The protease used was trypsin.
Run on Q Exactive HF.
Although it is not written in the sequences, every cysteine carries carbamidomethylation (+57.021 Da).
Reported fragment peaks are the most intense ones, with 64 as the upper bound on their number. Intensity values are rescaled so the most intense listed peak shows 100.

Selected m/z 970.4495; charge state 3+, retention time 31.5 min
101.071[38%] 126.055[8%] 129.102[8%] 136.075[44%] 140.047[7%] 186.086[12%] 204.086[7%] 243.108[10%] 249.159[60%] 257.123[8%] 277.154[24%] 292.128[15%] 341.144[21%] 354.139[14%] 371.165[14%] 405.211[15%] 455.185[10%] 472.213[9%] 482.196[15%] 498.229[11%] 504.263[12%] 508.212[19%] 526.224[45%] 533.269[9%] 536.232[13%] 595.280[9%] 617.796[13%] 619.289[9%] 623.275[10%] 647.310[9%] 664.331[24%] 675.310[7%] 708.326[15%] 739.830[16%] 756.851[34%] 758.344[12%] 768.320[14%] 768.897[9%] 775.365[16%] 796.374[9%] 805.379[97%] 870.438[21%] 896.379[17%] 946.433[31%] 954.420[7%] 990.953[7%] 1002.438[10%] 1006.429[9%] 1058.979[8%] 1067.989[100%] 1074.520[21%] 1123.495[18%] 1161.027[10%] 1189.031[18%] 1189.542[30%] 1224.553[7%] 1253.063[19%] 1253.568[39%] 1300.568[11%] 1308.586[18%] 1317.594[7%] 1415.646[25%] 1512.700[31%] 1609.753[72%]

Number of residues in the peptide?
29 residues.

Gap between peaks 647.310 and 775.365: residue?
The residue matching the gap of 128.055 is glutamine (Q), residue mass 128.059.

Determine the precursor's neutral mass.
2908.327 Da, found by subtracting 1.00728 from the m/z and multiplying the difference by 3.

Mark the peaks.
  101.071 immonium Q
  136.075 immonium Y
  186.086 internal QG
  243.108 internal GGQ
  249.159 a(2)
  257.123 internal QGA
  277.154 b(2)
  292.128 internal YQ
  341.144 internal PGGE
  405.211 b(3)
  455.185 internal PGGEGG
  504.263 y(4)
  533.269 b(5)
  536.232 internal PPPED
  595.280 y(10) 2+
  619.289 y(5)
  647.310 b(7)
  708.326 y(12) 2+
  756.851 y(13) 2+
  758.344 b(8)-NH3
  775.365 b(8)
  796.374 y(14)-H2O 2+
  805.379 y(14) 2+
  946.433 y(8)
  990.953 y(19) 2+
  1058.979 y(21)-H2O 2+
  1067.989 y(21) 2+
  1074.520 y(9)
  1123.495 y(22)-NH3 2+
  1189.031 y(24) 2+
  1189.542 y(10)
  1224.553 y(25) 2+
  1253.063 y(26) 2+
  1253.568 y(26) 2+ isotope
  1308.586 y(27)-NH3 2+
  1415.646 y(12)
  1512.700 y(13)
  1609.753 y(14)

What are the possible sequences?
LYQGAGGQPGGEGGAPPPEDKPTEDKDEL - very high